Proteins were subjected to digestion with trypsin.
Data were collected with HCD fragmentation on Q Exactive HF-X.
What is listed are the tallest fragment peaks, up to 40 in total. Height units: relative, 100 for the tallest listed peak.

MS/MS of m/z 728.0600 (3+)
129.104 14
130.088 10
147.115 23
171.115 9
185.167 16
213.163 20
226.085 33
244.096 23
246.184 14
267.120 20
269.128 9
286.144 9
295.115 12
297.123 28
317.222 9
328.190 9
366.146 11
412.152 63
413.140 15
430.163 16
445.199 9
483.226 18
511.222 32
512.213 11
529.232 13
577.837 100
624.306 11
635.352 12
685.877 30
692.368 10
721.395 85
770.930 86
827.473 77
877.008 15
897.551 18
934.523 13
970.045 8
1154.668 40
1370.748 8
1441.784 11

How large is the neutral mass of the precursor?
Neutral mass: 2181.158 Da; formula: (m/z − 1.00728) × 3.

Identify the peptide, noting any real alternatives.
ENADVLVATDPDADRLGIAVK
Reliability: very high, 99%
Lower-ranked matches: none in contention

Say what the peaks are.
y1-H2O+ 129.104, y1-NH3+ 130.088, y1+ 147.115, int. VA 171.115, int. VL-CO 185.167, int. VL 213.163, b2-H2O+ 226.085, b2+ 244.096, y2+ 246.184, int. ADV 286.144, b3-H2O+ 297.123, y3+ 317.222, int. DVL 328.190, b4-H2O+ 412.152, b4-NH3+ 413.140, b4+ 430.163, b5-H2O+ 511.222, b5+ 529.232, y11++ 577.837, b6-H2O+ 624.306, y12++ 635.352, y13++ 685.877, y14++ 721.395, y15++ 770.930, y16++ 827.473, y17++ 877.008, y18++ 934.523, y19++ 970.045, y11+ 1154.668, y13+ 1370.748, y14+ 1441.784

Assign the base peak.
Identity of m/z 577.837: y11++ - the last 11 residues (PDADRLGIAVK), charge 2+.

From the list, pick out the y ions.
y1, y2, y3, y11, y12, y13, y14, y15, y16, y17, y18 and y19.